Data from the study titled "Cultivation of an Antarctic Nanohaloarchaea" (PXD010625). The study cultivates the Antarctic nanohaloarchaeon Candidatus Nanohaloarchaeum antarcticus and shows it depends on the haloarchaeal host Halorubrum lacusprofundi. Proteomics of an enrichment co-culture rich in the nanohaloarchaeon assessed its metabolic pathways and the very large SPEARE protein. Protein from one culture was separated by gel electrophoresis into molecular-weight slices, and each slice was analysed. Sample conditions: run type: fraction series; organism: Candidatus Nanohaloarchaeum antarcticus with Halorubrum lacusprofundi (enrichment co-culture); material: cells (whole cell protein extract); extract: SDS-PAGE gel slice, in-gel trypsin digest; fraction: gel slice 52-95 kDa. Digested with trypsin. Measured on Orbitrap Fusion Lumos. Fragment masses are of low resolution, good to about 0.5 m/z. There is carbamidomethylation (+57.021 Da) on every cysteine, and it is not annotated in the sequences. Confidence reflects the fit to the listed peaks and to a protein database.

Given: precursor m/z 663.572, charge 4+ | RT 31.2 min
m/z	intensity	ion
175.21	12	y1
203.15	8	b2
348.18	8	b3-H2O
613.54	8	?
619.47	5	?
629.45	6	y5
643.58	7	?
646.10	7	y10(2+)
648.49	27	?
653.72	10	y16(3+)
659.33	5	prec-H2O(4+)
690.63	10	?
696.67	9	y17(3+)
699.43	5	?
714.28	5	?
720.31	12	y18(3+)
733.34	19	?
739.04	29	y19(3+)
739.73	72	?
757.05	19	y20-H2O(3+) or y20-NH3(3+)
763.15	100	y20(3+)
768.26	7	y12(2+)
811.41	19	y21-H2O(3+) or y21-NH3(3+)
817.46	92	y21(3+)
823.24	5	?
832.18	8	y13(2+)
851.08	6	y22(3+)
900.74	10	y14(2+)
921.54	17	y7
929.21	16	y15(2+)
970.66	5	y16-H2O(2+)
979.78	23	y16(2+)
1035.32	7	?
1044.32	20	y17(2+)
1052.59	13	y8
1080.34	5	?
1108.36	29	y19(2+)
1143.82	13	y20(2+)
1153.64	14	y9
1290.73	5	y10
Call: TTYAGAETGHQMLHTMYEQVVKR
Confidence: 99%
Mods: none
Molecular formula: C114H179N33O36S2
Theoretical neutral mass: 2650.2632 Da
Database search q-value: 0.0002
Observed mass: 2650.259 Da